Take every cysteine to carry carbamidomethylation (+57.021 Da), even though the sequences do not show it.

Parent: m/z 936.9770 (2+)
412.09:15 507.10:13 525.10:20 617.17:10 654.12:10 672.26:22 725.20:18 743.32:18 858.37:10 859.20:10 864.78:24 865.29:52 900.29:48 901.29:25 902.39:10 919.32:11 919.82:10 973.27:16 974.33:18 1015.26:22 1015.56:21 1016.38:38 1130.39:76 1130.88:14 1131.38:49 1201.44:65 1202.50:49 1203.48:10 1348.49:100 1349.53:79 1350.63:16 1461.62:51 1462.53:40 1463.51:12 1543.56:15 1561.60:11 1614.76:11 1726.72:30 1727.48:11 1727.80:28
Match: GSPAVIFADDPWSAQAIK, firm
Mass error: -1.2 ppm; Bonds covered: 9 of 17
Peak identities: 1348.49 (y12), 1349.53 (y12 13C), 1130.39 (y10), 1201.44 (y11), 865.29 (y16²⁺), 1461.62 (y13), 1202.50 (y11 13C), 900.29 (y8), 1462.53 (y13 13C), 1726.72 (b17), 901.29 (y8 13C), 1015.26 (y9), 672.26 (b7), 525.10 (b6), 725.20 (b8-H2O), 743.32 (b8), 973.27 (b10), 1543.56 (y14-NH3), 412.09 (b5), 507.10 (b6-H2O), 1614.76 (y15-NH3), 617.17 (y6), 654.12 (b7-H2O), 858.37 (b9)

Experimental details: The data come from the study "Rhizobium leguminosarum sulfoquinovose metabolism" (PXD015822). The sample analysed here came from Rhizobium cf. leguminosarum. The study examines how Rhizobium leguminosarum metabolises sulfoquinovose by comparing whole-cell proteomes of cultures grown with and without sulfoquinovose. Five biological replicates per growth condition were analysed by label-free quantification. Recorded for this sample: material: whole cell lysate; treatment: sulfoquinovose. The proteins underwent trypsin digestion. Fragmentation by CID; spectra measured on LTQ Orbitrap Elite. Fragment masses are of low resolution, good to about 0.5 m/z.